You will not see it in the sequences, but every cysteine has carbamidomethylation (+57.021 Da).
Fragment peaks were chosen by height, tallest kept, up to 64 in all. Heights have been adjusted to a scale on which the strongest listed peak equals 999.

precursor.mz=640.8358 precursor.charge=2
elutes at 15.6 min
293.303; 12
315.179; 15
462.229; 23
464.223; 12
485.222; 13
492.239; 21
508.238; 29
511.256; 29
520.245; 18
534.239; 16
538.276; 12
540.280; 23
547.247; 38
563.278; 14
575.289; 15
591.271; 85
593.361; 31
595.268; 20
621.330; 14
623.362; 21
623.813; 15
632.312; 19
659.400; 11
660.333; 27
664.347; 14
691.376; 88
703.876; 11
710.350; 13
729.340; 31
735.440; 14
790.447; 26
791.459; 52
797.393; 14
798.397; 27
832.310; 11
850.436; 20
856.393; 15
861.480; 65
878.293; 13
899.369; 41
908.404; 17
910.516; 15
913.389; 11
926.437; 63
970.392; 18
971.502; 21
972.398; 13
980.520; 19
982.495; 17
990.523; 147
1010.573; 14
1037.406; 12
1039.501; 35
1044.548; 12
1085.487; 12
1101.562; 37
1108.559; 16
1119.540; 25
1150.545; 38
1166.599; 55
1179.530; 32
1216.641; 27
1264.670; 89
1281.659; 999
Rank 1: LQLEHLDGAER (fairly high, 90%)
PTMs: none | Error: +3.9 ppm | Intensity explained: 11% | Bonds covered: 5 of 10 | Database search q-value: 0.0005 | Measured neutral mass: 1279.657 Da | Stretches of unproven order: L1-Q2, D7-R11
Peaks accounted for:
926.437,y8
547.247,y5
1150.545,y10-NH3
1039.501,y9
511.256,y9-H2O(2+)
660.333,y6
632.312,prec-NH3(2+)
575.289,y10-H2O(2+)
797.393,y7
621.330,b5
Probable second peptide in the scan: YQEAVTSLTNR, charge 2, m/z 641.33; its peaks: y6 691.376, y7 790.447, y8 861.480, y9 990.523

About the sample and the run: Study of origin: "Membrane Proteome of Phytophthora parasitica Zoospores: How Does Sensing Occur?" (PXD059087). Taxon: Phytophthora nicotianae. The study asks which membrane proteins of Phytophthora parasitica zoospores could mediate environmental sensing, and whether they are polarized between flagella and cell body. Flagella and cell bodies were separated by vortexing, enriched for membrane proteins, gel-fractionated into bands and analysed by label-free LC-MS/MS in four biological replicates per fraction. Conditions of this sample: material: zoospore flagella membrane fraction; time: zoospore stage; medium: V8 liquid medium, then 2% water agar for 7 days, zoospores released in water; extract: membrane-enriched (Mem-PER), SDS-PAGE gel band in-gel tryptic digest. The proteins were cleaved with trypsin. These spectra were measured on timsTOF Pro.